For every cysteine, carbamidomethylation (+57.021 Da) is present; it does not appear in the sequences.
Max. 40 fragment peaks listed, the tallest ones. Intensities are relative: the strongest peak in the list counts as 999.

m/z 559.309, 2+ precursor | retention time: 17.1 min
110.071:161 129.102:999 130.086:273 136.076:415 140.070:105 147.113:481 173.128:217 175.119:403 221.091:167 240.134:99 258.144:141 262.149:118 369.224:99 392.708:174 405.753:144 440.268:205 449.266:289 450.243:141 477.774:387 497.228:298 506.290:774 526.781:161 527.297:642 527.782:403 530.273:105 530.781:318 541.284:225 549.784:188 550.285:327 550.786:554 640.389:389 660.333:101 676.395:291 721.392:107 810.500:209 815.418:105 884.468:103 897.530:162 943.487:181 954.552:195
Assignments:
ion	m/z
y1 +R	175.12
y3 +HK	440.27
y4 +S	527.30
y5 +L	640.39
y7 +GL	810.50
y7(2+)	405.75
y8 +S	897.53
y8(2+)	449.27
y9 +G	954.55
y9(2+)	477.77
b2 +YG	221.09
b8	815.42
b9 +K	943.49
b7-H2O	660.33
p-NH3(2+)	550.79
int(SGL-H2O)	240.13
int(SGL)	258.14
imm. H	110.07
imm. Y	136.08
Potential peptides:
* YGSGLLSHKR: near certain
Modifications: none | Explained intensity: 46% | Cleavages seen: 8 of 9

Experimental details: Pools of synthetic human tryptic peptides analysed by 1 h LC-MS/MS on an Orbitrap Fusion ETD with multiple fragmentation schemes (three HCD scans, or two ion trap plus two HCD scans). Sample details: run type: standard. Dissociation method: HCD. Source: synthetic peptides.